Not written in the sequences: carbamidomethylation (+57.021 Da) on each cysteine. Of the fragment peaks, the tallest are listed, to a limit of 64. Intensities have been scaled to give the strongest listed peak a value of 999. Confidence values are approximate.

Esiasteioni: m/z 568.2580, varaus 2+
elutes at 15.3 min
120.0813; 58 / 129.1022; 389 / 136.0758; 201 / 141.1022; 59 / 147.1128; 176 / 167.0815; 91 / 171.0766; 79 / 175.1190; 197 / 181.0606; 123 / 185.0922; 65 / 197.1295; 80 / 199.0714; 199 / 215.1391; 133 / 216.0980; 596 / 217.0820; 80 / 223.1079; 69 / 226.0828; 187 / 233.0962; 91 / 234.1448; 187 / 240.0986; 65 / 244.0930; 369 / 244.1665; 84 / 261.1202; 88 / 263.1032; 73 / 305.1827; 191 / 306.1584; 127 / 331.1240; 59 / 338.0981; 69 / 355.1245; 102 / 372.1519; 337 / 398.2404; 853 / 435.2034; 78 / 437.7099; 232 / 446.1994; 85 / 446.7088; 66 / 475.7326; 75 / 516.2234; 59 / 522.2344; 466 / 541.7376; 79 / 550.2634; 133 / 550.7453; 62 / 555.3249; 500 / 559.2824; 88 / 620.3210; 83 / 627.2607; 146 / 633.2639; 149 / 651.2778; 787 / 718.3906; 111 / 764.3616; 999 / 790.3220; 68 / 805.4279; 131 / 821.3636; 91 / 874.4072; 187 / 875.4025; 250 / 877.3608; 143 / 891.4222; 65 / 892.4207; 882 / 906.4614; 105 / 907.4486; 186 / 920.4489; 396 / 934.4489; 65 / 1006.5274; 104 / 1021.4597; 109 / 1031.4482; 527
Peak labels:
| m/z | ion |
|---|---|
| 764.3616 | y6 |
| 892.4207 | y7 |
| 651.2778 | y5 |
| 216.0980 | a2 |
| 522.2344 | y4 |
| 244.0930 | b2 |
| 372.1519 | b3 |
| 437.7099 | y7-H2O++ |
| 199.0714 | internal ES-H2O |
| 175.1190 | y1 |
| 226.0828 | b2-H2O |
| 874.4072 | y7-H2O |
| 633.2639 | y5-H2O |
| 306.1584 | y2 |
| 1021.4597 | y8 |
| 355.1245 | b3-NH3 |
| 217.0820 | internal ES |
| 435.2034 | y3 |
| 446.7088 | y7++ |
Ranked matches:
  NEQLESEMR, probability 0.99
Elemental formula: C44H74N14O19S
Calculated monoisotopic mass: 1134.4975 Da
Mass error: +3.4 ppm
Matched intensity: 47%
Bonds covered: 8 of 8

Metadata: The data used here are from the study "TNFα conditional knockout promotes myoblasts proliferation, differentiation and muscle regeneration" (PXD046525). The origin of the sample is Mus musculus. Digestion of the proteins employed trypsin. Measured on Orbitrap Exploris 480 (HCD).